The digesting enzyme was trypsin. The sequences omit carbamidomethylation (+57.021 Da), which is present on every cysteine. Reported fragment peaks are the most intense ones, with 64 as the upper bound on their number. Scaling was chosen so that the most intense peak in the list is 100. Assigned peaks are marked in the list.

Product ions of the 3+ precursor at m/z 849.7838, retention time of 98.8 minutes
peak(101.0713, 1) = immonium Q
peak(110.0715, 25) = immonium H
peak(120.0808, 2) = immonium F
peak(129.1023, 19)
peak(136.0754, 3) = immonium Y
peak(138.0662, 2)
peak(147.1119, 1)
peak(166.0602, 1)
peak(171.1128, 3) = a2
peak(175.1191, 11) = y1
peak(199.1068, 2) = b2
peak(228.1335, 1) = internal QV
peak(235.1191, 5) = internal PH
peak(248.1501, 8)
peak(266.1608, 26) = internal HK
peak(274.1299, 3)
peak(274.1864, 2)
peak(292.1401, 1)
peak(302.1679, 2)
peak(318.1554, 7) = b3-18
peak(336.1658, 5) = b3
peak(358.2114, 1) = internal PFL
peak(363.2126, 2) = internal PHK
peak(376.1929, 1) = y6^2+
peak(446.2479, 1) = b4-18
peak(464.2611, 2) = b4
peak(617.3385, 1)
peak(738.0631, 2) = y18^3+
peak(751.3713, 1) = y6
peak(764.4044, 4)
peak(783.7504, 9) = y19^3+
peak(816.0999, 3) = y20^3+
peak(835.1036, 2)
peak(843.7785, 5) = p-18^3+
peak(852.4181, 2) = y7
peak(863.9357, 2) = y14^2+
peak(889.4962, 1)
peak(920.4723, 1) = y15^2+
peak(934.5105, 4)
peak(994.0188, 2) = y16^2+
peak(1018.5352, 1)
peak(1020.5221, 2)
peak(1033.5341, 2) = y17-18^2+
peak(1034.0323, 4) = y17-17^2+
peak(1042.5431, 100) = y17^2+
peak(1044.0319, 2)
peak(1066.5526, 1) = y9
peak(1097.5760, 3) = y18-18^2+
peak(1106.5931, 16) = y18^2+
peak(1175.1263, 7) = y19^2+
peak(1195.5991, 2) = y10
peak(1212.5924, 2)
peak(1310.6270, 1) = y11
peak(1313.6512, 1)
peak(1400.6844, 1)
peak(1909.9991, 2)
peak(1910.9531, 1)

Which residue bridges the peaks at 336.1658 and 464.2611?
Subtraction gives 128.0953, which matches the residue mass of lysine (K) (128.0950).

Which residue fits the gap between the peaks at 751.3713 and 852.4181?
The gap equals 101.0468 and corresponds to threonine (T), which has a residue mass of 101.0477.

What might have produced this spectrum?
{"TPHKPFLLFRDETLTYAQVDR": "99%"}